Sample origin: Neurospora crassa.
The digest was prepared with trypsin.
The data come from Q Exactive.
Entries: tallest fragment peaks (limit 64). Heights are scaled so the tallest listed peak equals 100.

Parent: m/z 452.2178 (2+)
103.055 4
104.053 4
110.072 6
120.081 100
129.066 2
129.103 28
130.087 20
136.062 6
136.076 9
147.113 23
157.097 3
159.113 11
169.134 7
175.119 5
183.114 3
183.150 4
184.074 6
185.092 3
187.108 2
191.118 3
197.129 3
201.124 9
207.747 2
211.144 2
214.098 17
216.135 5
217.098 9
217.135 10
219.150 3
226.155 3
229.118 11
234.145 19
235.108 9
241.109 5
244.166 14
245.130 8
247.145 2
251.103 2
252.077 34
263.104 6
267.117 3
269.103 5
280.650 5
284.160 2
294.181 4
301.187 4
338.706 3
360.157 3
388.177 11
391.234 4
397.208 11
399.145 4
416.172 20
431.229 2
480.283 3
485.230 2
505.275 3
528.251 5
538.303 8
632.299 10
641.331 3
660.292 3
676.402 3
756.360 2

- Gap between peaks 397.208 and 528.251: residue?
  Subtraction gives 131.043, which matches the residue mass of methionine (M) (131.040).

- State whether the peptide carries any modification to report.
  No modification to report.

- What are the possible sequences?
  FDLMYSK
Conf.: high

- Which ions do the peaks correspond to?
  imm. M: 104.053
imm. F: 120.081
y1-H2O: 129.103
y1-NH3: 130.087
imm. Y: 136.076
y1: 147.113
y2-H2O: 216.135
y2: 234.145
a2: 235.108
b2: 263.104
DLM internal: 360.157
y3: 397.208
y4: 528.251
y5: 641.331
y6: 756.360